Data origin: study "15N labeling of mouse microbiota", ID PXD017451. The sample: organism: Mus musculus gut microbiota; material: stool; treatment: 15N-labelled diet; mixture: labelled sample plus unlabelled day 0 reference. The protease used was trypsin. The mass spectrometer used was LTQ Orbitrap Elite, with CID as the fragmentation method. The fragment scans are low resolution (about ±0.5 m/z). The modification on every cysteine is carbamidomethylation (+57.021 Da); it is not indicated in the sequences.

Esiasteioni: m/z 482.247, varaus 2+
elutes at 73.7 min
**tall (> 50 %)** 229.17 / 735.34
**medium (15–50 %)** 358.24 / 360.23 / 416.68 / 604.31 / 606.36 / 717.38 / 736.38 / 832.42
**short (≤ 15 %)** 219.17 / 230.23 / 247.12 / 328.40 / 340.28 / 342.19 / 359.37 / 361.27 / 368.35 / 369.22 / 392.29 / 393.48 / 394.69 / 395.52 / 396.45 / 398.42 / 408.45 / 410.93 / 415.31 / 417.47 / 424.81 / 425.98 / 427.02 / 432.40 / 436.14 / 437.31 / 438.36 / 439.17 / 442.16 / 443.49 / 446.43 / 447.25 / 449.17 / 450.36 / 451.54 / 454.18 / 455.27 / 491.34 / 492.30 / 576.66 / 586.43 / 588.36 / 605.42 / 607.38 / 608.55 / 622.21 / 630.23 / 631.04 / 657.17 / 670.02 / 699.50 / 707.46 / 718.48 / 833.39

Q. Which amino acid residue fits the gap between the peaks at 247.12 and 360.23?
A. The peaks are 113.11 apart, matching leucine or isoleucine (L/I) with residue mass 113.08.

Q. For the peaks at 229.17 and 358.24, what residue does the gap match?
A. Difference 129.07, in line with glutamate (E) (residue mass 129.04).

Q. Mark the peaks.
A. 229.17 y2 +PL, 358.24 y3 +E, 604.31 y5 +MD, 717.38 y6 +L, 247.12 b2 +VF, 360.23 b3 +L, 491.34 b4 +M, 606.36 b5 +D, 735.34 b6 +E, 832.42 b7 +P, 340.28 y3-H2O, 455.27 y4-H2O, 342.19 b3-H2O, 588.36 b5-H2O, 219.17 a2, 361.27 b3 isotope, 605.42 y5 isotope, 607.38 b5 isotope, 718.48 y6 isotope, 736.38 b6 isotope, 833.39 b7 isotope

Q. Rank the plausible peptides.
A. VFLMDEPL [confident]